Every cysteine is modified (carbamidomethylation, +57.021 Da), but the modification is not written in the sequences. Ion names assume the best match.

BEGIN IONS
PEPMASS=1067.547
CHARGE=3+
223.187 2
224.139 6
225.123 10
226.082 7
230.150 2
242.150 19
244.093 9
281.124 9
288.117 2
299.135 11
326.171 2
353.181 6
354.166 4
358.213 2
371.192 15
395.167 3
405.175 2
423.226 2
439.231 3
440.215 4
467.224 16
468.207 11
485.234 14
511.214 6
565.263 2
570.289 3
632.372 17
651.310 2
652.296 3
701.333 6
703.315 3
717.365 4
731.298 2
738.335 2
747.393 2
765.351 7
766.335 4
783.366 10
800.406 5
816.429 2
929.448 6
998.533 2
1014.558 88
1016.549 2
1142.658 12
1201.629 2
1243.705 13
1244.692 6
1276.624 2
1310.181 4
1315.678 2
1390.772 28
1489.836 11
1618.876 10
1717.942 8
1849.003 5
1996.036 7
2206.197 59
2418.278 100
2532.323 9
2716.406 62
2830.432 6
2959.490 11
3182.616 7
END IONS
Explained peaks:
632.37 → y5
747.39 → y6
1014.56 → y9
1142.66 → y10
1243.71 → y11
1390.77 → y12
1489.84 → y13
1618.88 → y14
1717.94 → y15
1849.00 → y16
1996.04 → y17
998.53 → y17²⁺
2206.20 → y19
2418.28 → y21
2532.32 → y22
1310.18 → y23²⁺
2716.41 → y24
2830.43 → y25
2959.49 → y26
242.15 → b2
371.19 → b3
485.23 → b4
783.37 → b7
224.14 → b2-H2O
225.12 → b2-NH3
353.18 → b3-H2O
354.17 → b3-NH3
467.22 → b4-H2O
468.21 → b4-NH3
565.26 → b5-NH3
651.31 → b6-H2O
652.30 → b6-NH3
765.35 → b7-H2O
766.34 → b7-NH3
1276.62 → b23-NH3²⁺
226.08 → internal EN-H2O
230.15 → internal TK
244.09 → internal EN
281.12 → internal NPS-H2O
299.14 → internal NPS
326.17 → internal DPI
358.21 → internal PIF
423.23 → internal PDPI
511.21 → internal PSNPD
570.29 → internal PDPIF
701.33 → internal PDPIFM
717.37 → internal PIFMVE
Ranking:
#1 QLENPSNPDPIFMVEVFTKPGLDTEKVR: secure, 99%
Modifications: none | Monoisotopic mass: 3199.6224 Da | Species: Nitrososphaera viennensis | Residues the ladder does not order: Q1-L2, P8-D9, P10-I11, P20-L22, T24-R28

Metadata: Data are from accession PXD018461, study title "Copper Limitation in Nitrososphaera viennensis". Biological source: Nitrososphaera viennensis EN76. The study examines how the soil ammonia-oxidizing archaeon Nitrososphaera viennensis responds to copper limitation induced by the chelator TETA. Transcriptomics compared copper-limited and copper-replete cultures. Proteomics covered only two copper-limited cultures harvested on day 13, with no control proteomes. The sample: strain: EN76; material: cells; treatment: copper limitation (TETA chelator); time: 13 days; extract: TRIzol protein extract. The proteins had been digested by trypsin. The mass spectrometer was Q Exactive Plus. Note that fragments of known charge are reported as if singly charged.